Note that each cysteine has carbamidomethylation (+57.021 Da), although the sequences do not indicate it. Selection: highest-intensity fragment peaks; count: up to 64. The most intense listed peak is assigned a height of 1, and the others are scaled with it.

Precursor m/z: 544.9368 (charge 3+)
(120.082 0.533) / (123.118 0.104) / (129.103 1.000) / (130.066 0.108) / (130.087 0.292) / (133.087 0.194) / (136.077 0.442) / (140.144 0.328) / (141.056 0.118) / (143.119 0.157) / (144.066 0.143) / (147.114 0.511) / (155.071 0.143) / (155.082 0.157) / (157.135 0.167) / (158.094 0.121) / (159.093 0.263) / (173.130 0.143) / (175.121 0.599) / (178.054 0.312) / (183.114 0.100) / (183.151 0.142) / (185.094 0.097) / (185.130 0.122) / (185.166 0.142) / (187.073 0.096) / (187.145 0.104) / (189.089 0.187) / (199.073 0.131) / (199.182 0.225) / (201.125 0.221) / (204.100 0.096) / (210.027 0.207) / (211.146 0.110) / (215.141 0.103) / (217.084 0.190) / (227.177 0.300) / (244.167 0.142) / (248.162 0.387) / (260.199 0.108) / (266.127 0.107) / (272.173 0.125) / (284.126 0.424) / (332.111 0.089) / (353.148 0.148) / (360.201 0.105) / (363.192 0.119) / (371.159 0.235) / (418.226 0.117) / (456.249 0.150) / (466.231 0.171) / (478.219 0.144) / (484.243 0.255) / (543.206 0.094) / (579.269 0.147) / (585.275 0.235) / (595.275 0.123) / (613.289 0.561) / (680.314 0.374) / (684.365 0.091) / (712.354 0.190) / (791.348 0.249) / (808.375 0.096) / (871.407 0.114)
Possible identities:
1. PGESLEVIQTTDDTK - confident
Modifications: none; Elemental formula: C68H113N17O29; Bonds covered: 13 of 14; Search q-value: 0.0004; Protein: FYN-binding protein 1 (FYB1, O15117); Position in protein: 731-745; Residues the ladder does not order: P1-G2
Annotation: 129.10 = y1-H2O, 613.29 = b6, 147.11 = y1, 284.13 = b3, 248.16 = y2, 680.31 = y6, 130.09 = y1-NH3, 484.24 = b5, 791.35 = y7-NH3, 371.16 = b4, 712.35 = b7, 466.23 = b5-H2O, 155.08 = b2, 456.25 = a5, 353.15 = b4-H2O, 579.27 = y5, 478.22 = y4, 595.28 = b6-H2O, 363.19 = y3, 808.38 = y7, 684.37 = a7, 332.11 = internal TDD

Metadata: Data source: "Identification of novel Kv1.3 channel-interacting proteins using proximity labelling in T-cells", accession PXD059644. Biological source: Homo sapiens. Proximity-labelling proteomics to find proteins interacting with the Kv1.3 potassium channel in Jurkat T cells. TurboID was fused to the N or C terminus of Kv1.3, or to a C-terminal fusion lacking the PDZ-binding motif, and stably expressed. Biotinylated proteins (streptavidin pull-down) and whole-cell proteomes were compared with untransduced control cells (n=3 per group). The sample: strain: Jurkat clone E6-1; material: cells; medium: RPMI-1640 with 10% FBS. Protein cleavage by trypsin. Run on Q Exactive. Multiply charged fragments may be listed at their singly charged m/z, since the data were charge-deconvoluted.